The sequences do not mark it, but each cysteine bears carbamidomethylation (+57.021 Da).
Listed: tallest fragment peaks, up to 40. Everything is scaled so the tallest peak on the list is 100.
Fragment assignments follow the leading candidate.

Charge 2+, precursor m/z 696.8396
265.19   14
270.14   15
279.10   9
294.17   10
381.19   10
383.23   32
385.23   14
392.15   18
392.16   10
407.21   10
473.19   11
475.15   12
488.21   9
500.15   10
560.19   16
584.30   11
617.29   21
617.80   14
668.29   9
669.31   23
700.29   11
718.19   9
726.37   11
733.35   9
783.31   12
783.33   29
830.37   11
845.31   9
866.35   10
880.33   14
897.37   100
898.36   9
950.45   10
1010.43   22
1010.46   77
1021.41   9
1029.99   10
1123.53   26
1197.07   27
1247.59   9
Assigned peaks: {"270.14": "b2", "294.17": "y2", "383.23": "b3", "392.16": "y6^2+", "617.29": "y10-H2O^2+", "617.80": "y10-NH3^2+", "668.29": "y5", "783.33": "y6", "880.33": "y7-NH3", "897.37": "y7", "1010.46": "y8", "1123.53": "y9"}
Proposed sequence: [Acetyl]-VQIINDMNEFK
Confidence: 0.99
Elemental formula: C61H97N15O20S
Share of listed intensity explained: 51%
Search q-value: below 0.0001
Measured neutral mass: 1391.665 Da
Order not shown by the fragments: V1-Q2, M7-E9, F10-K11

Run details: Experimental condition: organism: Macaca fascicularis; material: sperm. Digestion protease: trypsin. MS instrument: timsTOF Pro.